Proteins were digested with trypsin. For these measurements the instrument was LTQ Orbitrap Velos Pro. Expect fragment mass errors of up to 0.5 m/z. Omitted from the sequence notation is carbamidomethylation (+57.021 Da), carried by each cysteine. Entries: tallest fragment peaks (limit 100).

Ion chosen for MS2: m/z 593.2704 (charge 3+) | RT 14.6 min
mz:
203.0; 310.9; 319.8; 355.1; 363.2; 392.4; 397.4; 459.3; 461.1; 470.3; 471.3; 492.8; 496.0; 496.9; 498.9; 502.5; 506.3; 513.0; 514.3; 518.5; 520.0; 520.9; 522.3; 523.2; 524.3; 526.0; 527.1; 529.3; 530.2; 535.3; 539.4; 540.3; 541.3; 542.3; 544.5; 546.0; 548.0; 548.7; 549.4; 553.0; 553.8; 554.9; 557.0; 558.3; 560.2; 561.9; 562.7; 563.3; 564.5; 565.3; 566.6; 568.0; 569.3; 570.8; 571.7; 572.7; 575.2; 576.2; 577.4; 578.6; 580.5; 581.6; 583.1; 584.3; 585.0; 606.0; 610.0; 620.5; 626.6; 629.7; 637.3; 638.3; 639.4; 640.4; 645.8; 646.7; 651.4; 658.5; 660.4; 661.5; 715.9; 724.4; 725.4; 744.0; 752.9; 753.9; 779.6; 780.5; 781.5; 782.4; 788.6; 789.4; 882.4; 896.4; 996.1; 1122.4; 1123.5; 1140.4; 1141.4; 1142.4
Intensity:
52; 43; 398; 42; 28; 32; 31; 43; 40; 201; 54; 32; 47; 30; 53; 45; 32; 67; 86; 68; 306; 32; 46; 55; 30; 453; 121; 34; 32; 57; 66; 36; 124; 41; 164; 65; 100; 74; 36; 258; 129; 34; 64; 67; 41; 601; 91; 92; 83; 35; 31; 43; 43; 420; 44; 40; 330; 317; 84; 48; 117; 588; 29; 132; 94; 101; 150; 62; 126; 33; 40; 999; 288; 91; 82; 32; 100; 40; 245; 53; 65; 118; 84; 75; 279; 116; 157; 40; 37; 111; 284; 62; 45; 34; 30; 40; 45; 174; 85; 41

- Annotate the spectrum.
  470.3 [y4] | 541.3 [y5 +A] | 638.3 [y6 +P] | 319.8 [y6(2+)] | 782.4 [y8 +GS] | 896.4 [y9 +N] | 513.0 [y11(2+) +GA] | 581.6 [y12(2+) +H] | 610.0 [y13(2+) +G] | 660.4 [y14(2+) +T] | 724.4 [y15(2+) +Q] | 752.9 [y16(2+) +G] | 788.6 [y17(2+) +A] | 526.0 [y17(3+)] | 203.0 [b2 +SD] | 459.3 [b5 +AGQ] | 560.2 [b6 +T] | 882.4 [b10] | 1140.4 [b13 +NGS] | 570.8 [b13(2+)] | 651.4 [y14-H2O(2+)] | 561.9 [b13-H2O(2+)] | 645.8 [b15-H2O(2+)] | 471.3 [y4+i] | 639.4 [y6+i] | 1141.4 [b13+i]

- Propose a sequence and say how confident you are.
  SDAGQTGHGANGSPAGTHR - secure, 99%

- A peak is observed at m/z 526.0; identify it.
  Identity of m/z 526.0: y17(3+) - the last 17 residues (AGQTGHGANGSPAGTHR), charge 3+.

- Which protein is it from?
  ATP-dependent zinc metalloprotease FtsH (ftsH, P9WQN3), residues 667 to 685.

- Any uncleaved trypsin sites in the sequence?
  None were missed.